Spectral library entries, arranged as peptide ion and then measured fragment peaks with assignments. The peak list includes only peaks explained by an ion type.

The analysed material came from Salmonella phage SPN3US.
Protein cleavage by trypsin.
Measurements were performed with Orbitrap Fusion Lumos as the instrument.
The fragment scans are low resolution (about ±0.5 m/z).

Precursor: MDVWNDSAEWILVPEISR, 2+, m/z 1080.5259
159.11, 10 "imm(W)"; 175.11, 13 "y1"; 219.12, 5 "a2";
244.08, 4 "y2-H2O"; 247.04, 11 "b2"; 262.18, 4 "y2";
329.14, 10 "b3-NH3"; 346.09, 11 "b3"; 358.17, 4 "y3-NH3";
375.13, 7 "y3"; 584.23, 7 "y5-NH3"; 601.25, 100 "y5";
700.28, 20 "y6"; 744.23, 5 "b6-NH3"; 813.45, 23 "y7";
919.30, 5 "b8"; 926.49, 15 "y8"; 1071.48, 5 "precursor-H2O(2+)";
1112.49, 12 "y9"; 1241.53, 4 "y10"; 1399.64, 5 "y12"
Certainty: 0.99

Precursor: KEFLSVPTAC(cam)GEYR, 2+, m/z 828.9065
175.14, 5 "y1"; 240.05, 11 "b2-H2O"; 258.04, 8 "b2";
338.15, 9 "y2"; 387.18, 5 "b3-H2O"; 405.14, 6 "b3";
477.14, 3 "y8(2+)"; 490.29, 7 "a4"; 500.28, 3 "b4-H2O";
518.20, 8 "b4"; 524.20, 2 "y4"; 570.27, 2 "y10(2+)";
587.32, 3 "b5-H2O"; 605.35, 4 "b5"; 676.36, 8 "a6";
684.32, 3 "y5"; 686.30, 7 "b6-H2O"; 704.33, 13 "b6";
705.39, 2 "b6+i"; 755.26, 2 "y6"; 856.25, 4 "y7";
936.31, 4 "y8-NH3"; 953.27, 100 "y8"; 954.26, 10 "y8+i";
1052.35, 13 "y9"; 1139.46, 25 "y10"; 1140.47, 4 "y10+i";
1252.43, 6 "y11"
Certainty: 0.99